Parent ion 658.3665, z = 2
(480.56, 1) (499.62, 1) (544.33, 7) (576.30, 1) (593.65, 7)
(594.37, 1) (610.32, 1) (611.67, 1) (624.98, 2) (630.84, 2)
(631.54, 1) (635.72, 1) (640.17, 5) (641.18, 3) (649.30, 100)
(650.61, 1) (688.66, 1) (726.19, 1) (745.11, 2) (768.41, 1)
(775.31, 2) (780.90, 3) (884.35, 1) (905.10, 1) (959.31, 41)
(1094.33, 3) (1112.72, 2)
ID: EVKPSSGTVQVGK
ID confidence: 99%
Chemical formula: C56H98N16O20
Monoisotopic mass: 1314.7143 Da
Precursor mass error: +3.1 ppm
Explained intensity: 76%
Protein: Cell division ATP-binding protein FtsE (ftsE, A0A2T5IMJ0)
Observed mass: 1314.718 Da
Fragment matches:
(480.56, 1)(?) (499.62, 1)(?) (544.33, 7)(y11^2) (576.30, 1)(?) (593.65, 7)(?)
(594.37, 1)(?) (610.32, 1)(?) (611.67, 1)(?) (624.98, 2)(?) (630.84, 2)(?)
(631.54, 1)(?) (635.72, 1)(?) (640.17, 5)(?) (641.18, 3)(?) (649.30, 100)(precursor-H2O^2)
(650.61, 1)(?) (688.66, 1)(?) (726.19, 1)(?) (745.11, 2)(?) (768.41, 1)(?)
(775.31, 2)(?) (780.90, 3)(?) (884.35, 1)(?) (905.10, 1)(?) (959.31, 41)(y10)
(1094.33, 3)(?) (1112.72, 2)(?)

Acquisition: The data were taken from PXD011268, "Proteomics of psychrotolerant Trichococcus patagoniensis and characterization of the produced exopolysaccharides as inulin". Sample origin: Trichococcus patagoniensis. Recorded for this sample: strain: DSM 18806T; material: cells; treatment: growth at 30 °C; extract: French press lysate, in-gel tryptic digest; fraction: gel slice c. Digestion: trypsin. Tandem mass spectra were obtained on LTQ Orbitrap by means of CID fragmentation. Fragment masses are of low resolution, good to about 0.5 m/z.